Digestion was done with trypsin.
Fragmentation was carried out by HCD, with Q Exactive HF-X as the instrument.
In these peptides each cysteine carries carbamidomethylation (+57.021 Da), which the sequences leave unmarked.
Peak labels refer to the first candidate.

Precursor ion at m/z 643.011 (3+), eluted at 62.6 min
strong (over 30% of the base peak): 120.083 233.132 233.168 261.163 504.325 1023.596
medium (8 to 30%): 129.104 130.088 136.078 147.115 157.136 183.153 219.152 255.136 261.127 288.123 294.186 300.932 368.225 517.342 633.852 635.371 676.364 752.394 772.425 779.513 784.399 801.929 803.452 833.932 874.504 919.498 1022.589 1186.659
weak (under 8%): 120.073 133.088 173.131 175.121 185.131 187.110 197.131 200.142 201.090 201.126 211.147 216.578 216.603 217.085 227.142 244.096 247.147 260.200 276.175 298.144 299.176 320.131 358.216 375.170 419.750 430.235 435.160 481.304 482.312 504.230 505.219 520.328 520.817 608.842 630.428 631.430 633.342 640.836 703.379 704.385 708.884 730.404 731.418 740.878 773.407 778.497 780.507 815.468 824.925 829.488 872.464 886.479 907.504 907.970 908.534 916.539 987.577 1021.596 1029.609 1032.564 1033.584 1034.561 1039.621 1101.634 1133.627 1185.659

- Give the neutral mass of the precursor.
  By the relation M = (m/z − 1.00728) × 3, M is 1926.011 Da.

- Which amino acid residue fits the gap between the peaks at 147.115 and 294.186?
  The distance between the peaks is 147.071, which fits the residue mass of phenylalanine (F), 147.068.

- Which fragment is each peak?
  147.115: y1 +K, 294.186: y2 +F, 504.325: y4 +PL, 635.371: y5 +M, 772.425: y6 +H, 919.498: y7 +F, 1133.627: y9 +TI, 640.836: y10++ +M[Oxidation], 676.364: y11++ +A, 740.878: y12++ +E, 784.399: y13++ +S, 833.932: y14++ +V, 261.163: b2 +LF, 129.104: y1-H2O, 130.088: y1-NH3, 276.175: y2-H2O, 608.842: y10-CH4SO++, 708.884: y12-CH4SO++, 752.394: y13-CH4SO++, 801.929: y14-CH4SO++, 824.925: y14-H2O++, 233.168: a2, 183.153: internal PL-CO, 187.110: internal VS, 201.090: internal EA, 211.147: internal PL, 217.085: internal SE, 219.152: internal FV-CO, 247.147: internal FV, 288.123: internal SEA, 320.131: internal AM[Oxidation]T, 358.216: internal PLF, 435.160: internal SEAM[Oxidation], 120.083: Imm-F

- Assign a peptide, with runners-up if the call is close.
  - LFVSEAM[Oxidation]TIFHMPLFK - firm, 99%
Probably mixed in: ALNIEDIIASVK, charge 2, m/z 643.38; its peaks: 185.131: b2, 299.176: b3, 517.342: y5, 630.428: y6, 874.504: y8, 1101.634: y10